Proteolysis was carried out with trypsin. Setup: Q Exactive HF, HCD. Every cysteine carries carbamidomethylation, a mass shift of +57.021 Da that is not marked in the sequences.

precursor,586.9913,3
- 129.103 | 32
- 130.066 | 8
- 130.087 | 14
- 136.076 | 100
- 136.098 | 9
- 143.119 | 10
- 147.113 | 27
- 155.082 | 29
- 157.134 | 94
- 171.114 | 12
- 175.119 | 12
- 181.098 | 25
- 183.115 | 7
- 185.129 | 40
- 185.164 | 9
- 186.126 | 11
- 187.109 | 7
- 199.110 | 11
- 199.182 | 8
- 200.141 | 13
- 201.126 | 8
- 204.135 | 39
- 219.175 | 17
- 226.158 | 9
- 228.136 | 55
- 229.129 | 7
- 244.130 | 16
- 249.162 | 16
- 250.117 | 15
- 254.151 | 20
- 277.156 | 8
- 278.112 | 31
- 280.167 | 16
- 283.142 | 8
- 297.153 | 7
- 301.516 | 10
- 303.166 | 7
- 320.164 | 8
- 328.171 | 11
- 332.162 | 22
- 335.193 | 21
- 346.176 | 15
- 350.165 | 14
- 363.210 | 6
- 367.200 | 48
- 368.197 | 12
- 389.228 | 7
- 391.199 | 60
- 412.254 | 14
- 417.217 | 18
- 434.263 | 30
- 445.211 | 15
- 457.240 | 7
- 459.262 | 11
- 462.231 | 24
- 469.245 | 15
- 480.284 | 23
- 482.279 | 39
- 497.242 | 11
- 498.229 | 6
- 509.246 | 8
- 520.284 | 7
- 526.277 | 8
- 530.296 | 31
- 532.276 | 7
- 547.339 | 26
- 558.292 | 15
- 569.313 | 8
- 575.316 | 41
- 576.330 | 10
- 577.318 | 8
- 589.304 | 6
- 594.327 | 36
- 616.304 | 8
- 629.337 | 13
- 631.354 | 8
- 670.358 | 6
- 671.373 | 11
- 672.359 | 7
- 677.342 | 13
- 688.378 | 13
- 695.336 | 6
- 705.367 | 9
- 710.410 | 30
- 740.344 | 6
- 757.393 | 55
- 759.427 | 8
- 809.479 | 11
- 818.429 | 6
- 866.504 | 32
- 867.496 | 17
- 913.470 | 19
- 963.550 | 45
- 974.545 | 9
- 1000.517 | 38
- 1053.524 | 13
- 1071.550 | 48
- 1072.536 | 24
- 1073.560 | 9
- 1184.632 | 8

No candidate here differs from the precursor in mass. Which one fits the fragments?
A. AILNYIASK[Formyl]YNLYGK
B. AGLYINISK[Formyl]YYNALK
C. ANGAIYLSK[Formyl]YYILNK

A, that is, AILNYIASK[Formyl]YNLYGK. Matching b and y ions: 14 for A, 1 for B and 1 for C.

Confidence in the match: strong, 90%
Peak identities: y1 +K 147.113; y2 +G 204.135; y3 +Y 367.200; y4 +L 480.284; y5 +N 594.327; y6 +Y 757.393; y7 +K[Formyl] 913.470; y7++ 457.240; y8 +S 1000.517; y9 +A 1071.550; y10 +I 1184.632; b2 +AI 185.129; b4 +LN 412.254; b5 +Y 575.316; y1-H2O 129.103; y1-NH3 130.087; y2-H2O 186.126; y2-NH3 187.109; y3-NH3 350.165; y9-H2O 1053.524; b5-NH3 558.292; b6-NH3 671.373; b12-NH3++ 688.378; a2 157.134; LNY internal 391.199; immonium Y 136.076